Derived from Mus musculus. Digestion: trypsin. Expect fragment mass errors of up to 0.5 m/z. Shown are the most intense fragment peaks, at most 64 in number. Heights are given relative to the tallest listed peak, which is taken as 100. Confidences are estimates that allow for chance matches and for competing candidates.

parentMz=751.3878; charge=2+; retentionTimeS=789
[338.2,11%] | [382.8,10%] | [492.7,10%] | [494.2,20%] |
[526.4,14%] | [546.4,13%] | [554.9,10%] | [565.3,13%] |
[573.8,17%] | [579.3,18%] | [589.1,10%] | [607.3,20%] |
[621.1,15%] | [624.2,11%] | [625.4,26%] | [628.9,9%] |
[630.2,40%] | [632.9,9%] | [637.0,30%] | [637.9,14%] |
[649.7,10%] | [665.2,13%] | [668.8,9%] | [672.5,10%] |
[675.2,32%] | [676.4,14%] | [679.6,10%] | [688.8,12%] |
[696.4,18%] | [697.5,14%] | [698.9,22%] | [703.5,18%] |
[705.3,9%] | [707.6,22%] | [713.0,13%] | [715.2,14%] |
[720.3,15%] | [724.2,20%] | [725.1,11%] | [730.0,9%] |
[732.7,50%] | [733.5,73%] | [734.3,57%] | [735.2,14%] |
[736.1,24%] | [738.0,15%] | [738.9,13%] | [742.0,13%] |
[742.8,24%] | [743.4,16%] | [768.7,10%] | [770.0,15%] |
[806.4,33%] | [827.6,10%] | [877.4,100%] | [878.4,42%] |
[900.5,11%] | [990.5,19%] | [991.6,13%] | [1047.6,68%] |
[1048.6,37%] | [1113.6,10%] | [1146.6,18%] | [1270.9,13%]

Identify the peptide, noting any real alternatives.
ELLVGIAMENEAGR
Reliability: 99%
Close rivals: none close

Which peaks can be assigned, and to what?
{"338.2": "b3-H2O", "494.2": "b5-H2O", "546.4": "y5", "573.8": "y11++", "625.4": "b6", "630.2": "y12++", "675.2": "y6", "696.4": "b7", "806.4": "y7", "827.6": "b8", "877.4": "y8", "878.4": "y8 13C", "990.5": "y9", "991.6": "y9 13C", "1047.6": "y10", "1048.6": "y10 13C", "1146.6": "y11"}

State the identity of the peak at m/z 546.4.
The peak at m/z 546.4 is the ion y5, which here means the last 5 residues (NEAGR), charge 1+.

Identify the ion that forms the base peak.
What appears at m/z 877.4 is y8, namely the last 8 residues (AMENEAGR), charge 1+.

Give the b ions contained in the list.
b6, b7 and b8.